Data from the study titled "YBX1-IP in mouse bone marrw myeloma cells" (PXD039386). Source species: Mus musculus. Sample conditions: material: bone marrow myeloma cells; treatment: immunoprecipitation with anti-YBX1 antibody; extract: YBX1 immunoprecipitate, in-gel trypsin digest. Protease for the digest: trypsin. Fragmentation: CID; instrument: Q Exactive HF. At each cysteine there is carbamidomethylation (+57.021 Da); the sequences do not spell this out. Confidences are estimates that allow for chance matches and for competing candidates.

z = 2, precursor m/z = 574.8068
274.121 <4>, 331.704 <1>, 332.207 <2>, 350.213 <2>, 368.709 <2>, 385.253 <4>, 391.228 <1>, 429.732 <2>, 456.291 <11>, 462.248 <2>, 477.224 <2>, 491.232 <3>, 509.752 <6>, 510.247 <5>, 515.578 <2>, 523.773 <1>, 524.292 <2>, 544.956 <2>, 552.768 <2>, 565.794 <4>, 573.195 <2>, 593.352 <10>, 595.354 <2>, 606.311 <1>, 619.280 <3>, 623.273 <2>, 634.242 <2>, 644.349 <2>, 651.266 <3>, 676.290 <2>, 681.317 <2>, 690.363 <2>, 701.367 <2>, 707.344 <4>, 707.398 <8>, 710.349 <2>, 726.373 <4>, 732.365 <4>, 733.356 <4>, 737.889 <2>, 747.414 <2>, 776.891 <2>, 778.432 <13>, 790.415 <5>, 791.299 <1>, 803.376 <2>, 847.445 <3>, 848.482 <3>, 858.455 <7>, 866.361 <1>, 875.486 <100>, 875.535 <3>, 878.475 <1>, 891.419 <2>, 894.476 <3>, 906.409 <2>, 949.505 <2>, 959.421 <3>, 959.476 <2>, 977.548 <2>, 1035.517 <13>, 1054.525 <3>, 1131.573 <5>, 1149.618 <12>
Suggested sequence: LCPANHAPLR
Certainty: 0.99
Close rivals: none found
PTMs: only the fixed ones
Chemical formula: C49H81N17O13S
Theoretical neutral mass: 1147.5920 Da
Precursor mass error: +6.1 ppm
Share of listed intensity explained: 59%
From protein: Catenin beta-1 (Ctnnb1, Q02248)
Protein positions: 519-528
Species: Mus musculus
Termini: one end was not made by the enzyme
Residues whose order the peaks leave open: P8-R10
Ions assigned: 385.253 y3 +PLR, 456.291 y4 +A, 593.352 y5 +H, 707.398 y6 +N, 778.432 y7 +A, 875.486 y8 +P, 1035.517 y9 +C, 274.121 b2 +LC, 690.363 y6-NH3, 858.455 y8-NH3, 429.732 y8-NH3^2, 509.752 y9-NH3^2, 676.290 b6-NH3, 565.794 parent-H2O^2